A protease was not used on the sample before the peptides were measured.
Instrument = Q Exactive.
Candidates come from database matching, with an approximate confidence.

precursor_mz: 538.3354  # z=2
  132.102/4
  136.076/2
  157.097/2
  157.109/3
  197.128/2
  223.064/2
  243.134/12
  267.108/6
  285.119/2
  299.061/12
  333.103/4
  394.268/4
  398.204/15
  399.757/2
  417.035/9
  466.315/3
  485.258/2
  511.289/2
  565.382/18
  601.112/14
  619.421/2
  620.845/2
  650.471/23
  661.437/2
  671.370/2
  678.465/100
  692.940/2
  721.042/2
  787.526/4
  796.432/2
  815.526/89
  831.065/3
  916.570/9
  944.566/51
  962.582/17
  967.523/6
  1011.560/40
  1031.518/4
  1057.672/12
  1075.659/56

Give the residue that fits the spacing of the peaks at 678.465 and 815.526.
Spacing 137.061 -> histidine (H), residue mass 137.059.

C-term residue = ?
Leucine or isoleucine, i.e. L/I.

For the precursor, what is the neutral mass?
M = (m/z − 1.00728) × 2 = 1074.656 Da.

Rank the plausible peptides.
- RPLVVIHEL - 0.99

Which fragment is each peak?
132.102 is y1+; 398.204 is y3+; 511.289 is y4+; 466.315 is b4+; 565.382 is b5+; 678.465 is b6+; 815.526 is b7+; 944.566 is b8+; 243.134 is y2-H2O+; 661.437 is b6-NH3+; 399.757 is b7-NH3++; 650.471 is a6+; 787.526 is a7+; 916.570 is a8+; 1075.659 is prec+; 267.108 is internal-HE

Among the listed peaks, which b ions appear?
b4, b5, b6, b7 and b8.

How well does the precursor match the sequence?
Using the theoretical m/z of 538.3348, one obtains an error of +1.2 ppm.

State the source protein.
Protein HIRA (HIRA, P54198), residues 318 to 326.